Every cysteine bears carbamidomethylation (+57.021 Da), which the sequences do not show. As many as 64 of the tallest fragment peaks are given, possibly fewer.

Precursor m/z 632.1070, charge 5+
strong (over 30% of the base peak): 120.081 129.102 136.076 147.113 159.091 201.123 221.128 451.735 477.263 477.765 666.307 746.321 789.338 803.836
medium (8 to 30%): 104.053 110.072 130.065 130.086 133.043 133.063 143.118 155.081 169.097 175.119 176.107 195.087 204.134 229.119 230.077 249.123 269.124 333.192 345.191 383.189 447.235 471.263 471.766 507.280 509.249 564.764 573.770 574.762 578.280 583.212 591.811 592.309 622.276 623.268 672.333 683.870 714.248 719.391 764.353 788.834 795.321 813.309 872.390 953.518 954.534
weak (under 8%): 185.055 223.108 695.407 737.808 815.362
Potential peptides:
* DIKEWKPAVDLAAIDCANEDNRPICSR, 90%
PTMs: only the fixed ones; Molecular formula: C133H214N40O45S2; Backbone bonds with an ion: 12 of 26; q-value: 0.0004; Organism: Salmo salar; Precursor neutral mass: 3155.499 Da; Residues whose order the peaks leave open: D1-I2, K3-W5, K6-D10, L11-A12, A17-N18, N21-S26
Annotated peaks: 451.735: y7++ | 159.091: imm W | 803.836: y13++ | 666.307: y11++ | 201.123: a2+ | 746.321: y12++ | 229.119: b2+ | 573.770: y9++ | 133.043: imm C(cam) | 509.249: y8++ | 383.189: int. PAVD | 795.321: y13-NH3++ | 672.333: b5+ | 719.391: b13++ | 683.870: b12++ | 622.276: y10-NH3++ | 592.309: b10++ isotope | 564.764: y9-H2O++ | 591.811: b10++ | 175.119: y1+ | 737.808: y12-NH3++

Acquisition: Origin (species): Salmo salar. Experimental condition: material: blood serum. Proteins were subjected to digestion with trypsin. Instrument and fragmentation method: Q Exactive, HCD.